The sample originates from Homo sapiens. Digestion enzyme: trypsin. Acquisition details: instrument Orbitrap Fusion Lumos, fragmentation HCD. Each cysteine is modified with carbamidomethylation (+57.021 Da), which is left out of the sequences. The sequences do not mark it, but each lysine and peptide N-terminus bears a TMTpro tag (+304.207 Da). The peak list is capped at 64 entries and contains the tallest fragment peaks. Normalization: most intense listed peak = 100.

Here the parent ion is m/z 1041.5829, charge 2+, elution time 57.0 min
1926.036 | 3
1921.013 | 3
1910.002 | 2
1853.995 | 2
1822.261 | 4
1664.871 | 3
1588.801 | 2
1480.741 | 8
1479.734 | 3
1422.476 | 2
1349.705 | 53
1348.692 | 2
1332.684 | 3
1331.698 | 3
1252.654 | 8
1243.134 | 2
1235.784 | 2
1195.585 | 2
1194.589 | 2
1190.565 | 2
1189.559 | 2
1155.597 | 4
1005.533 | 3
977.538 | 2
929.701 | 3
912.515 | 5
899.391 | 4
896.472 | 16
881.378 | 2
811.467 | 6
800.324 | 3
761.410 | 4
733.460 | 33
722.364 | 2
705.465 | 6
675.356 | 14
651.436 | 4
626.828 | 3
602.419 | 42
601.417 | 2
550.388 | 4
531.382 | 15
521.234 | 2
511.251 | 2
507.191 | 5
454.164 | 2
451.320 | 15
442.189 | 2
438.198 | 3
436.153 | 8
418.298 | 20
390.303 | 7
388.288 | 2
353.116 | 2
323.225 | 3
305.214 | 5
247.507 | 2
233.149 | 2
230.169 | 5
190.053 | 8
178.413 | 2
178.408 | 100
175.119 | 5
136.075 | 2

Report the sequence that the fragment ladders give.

Precursor: m/z 1041.5829; charge: 2+; neutral mass: 2081.151 Da.

For the y series, read from the C-terminus and start from water plus a proton (19.018):
y1 451.320: +432.302 = K(+304.21)
y2 550.388: +99.068 = V
y3 651.436: +101.048 = T
y4 811.467: +160.031 = C(+57.02)
y5 912.515: +101.048 = T
y7 1155.597: +243.082 = tentatively D + Q, or E + N, or G + W, order unknown
y8 1252.654: +97.057 = P
y9 1349.705: +97.051 = P
y10 1480.741: +131.036 = M
y12 1664.871: +184.130 = tentatively A + L/I, order unknown
MH+ exceeds the last y ion by 417.29, corresponding to L/I with the terminal +304.21

Take a proton (1.007) as the start and read the b series from the N-terminus:
b1 418.298: +417.291 = L/I with the terminal +304.21
b2 531.382: +113.084 = L/I
b3 602.419: +71.037 = A
b4 733.460: +131.041 = M

Together the steps give LLAMPP<gap 243.082>TCTVK, with each open stretch written as its mass. Any L could be I.

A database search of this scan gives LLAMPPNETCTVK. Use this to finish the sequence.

243.082 Da is NE, whose residues add up to 243.086.
The whole peptide comes to 2081.151 Da, against 2081.151 measured.

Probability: 99%
Peaks accounted for:
m/z 305.214: cleaved tag
m/z 390.303: a1
m/z 418.298: b1
m/z 438.198: PPNE internal
m/z 451.320: y1
m/z 531.382: b2
m/z 550.388: y2
m/z 602.419: b3
m/z 626.828: y8²⁺
m/z 651.436: y3
m/z 675.356: y9²⁺
m/z 705.465: a4
m/z 733.460: b4
m/z 811.467: y4
m/z 912.515: y5
m/z 1155.597: y7
m/z 1252.654: y8
m/z 1331.698: y9-H2O
m/z 1332.684: y9-NH3
m/z 1349.705: y9
m/z 1480.741: y10
m/z 1664.871: y12